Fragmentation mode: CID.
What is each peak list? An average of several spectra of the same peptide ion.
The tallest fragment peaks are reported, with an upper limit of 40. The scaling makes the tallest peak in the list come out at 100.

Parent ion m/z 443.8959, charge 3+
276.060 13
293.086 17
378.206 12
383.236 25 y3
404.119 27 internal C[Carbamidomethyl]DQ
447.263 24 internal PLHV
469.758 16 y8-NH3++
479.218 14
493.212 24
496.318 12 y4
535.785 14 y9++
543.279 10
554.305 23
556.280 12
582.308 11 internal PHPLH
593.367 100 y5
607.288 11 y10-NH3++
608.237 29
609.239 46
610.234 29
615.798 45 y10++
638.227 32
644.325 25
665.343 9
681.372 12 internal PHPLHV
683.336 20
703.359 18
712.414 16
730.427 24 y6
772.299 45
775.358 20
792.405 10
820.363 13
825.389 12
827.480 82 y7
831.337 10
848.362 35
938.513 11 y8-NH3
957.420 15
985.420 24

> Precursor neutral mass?
1328.666 Da = 3 × (m/z − 1.00728).

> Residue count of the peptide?
It contains 11 residues.

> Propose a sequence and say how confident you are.
1. VC[Carbamidomethyl]DQPHPLHVK - very strong, 99%

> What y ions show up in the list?
y3, y4, y5, y6, y7, y9 and y10.

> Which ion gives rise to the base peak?
At m/z 593.367 the ion is y5, which denotes the last 5 residues (PLHVK), charge 1+.

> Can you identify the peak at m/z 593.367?
Assignment for m/z 593.367: y5, i.e. the last 5 residues (PLHVK), charge 1+.